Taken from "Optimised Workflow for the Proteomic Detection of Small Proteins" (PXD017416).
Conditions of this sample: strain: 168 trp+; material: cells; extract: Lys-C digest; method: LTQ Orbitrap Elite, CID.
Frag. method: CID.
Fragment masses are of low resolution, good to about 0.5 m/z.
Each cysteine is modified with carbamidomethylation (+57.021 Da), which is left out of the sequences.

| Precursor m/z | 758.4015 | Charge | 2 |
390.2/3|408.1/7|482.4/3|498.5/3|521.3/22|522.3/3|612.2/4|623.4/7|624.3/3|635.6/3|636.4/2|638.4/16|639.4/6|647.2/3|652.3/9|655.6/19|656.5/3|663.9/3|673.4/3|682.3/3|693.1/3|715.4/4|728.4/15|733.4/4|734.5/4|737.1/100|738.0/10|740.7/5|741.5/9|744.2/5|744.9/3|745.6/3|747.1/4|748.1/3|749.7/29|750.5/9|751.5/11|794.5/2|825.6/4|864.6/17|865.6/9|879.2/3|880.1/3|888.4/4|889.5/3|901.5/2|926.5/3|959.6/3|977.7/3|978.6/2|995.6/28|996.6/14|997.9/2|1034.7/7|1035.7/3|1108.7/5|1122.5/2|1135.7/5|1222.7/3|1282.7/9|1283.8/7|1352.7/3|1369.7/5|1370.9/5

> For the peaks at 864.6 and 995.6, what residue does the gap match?
The residue mass of methionine (M) is 131.0, which matches the gap of 131.0.

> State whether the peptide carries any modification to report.
Yes, specifically carbamylation on the N-terminus.

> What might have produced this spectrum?
(+43.01)-YSNLMILRTFSK
Confidence: fairly confident
Close rivals: -

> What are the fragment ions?
ion	m/z
y4	482.4
y5	638.4
y6	751.5
y7	864.6
y8	995.6
y9	1108.7
y10	1222.7
y11^2	655.6
b3	408.1
b4	521.3
b5	652.3
b8	1034.7
b9	1135.7
b10	1282.7
b11	1369.7
y6-H2O	733.4
y6-NH3	734.5
b3-H2O	390.2
b11-NH3	1352.7
prec-H2O^2	749.7
b4+i	522.3
y5+i	639.4
y7+i	865.6
y8+i	996.6
b8+i	1035.7
b10+i	1283.8
b11+i	1370.9

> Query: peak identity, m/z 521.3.
Identity of m/z 521.3: b4 - the first 4 residues (YSNL), charge 1+.